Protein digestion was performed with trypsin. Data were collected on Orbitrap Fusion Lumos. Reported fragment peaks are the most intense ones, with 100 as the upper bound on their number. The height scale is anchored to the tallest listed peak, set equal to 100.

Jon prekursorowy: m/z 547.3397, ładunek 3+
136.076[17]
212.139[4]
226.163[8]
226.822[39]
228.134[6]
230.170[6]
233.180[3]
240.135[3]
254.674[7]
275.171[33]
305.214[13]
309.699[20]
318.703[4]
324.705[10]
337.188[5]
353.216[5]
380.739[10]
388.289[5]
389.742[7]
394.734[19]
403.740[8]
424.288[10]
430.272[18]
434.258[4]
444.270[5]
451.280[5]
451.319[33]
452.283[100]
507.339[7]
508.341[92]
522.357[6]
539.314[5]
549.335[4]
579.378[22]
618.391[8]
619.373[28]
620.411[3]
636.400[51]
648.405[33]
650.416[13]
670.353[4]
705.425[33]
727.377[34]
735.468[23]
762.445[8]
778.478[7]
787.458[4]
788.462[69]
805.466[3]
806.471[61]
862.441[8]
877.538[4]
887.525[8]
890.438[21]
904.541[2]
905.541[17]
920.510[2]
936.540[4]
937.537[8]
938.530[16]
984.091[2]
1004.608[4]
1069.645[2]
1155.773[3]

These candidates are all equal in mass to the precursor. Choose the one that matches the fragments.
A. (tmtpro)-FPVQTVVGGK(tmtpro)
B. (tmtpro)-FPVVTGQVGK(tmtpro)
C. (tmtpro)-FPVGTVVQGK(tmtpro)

Answer: C
How many b and y ions match? 7 for A, 9 for B and 14 for C.

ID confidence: very strong, 99%
Interpreted peaks:
226.163: y1^2
228.134: int VQ
254.674: y2^2
305.214: intact tag
318.703: y3^2
424.288: a1
451.319: y1
452.283: b1
508.341: y2
549.335: b2
618.391: y3-H2O
619.373: y3-NH3
620.411: a3
636.400: y3
648.405: b3
705.425: b4
735.468: y4
778.478: a5
788.462: b5-H2O
806.471: b5
887.525: b6-H2O
905.541: b6
1004.608: b7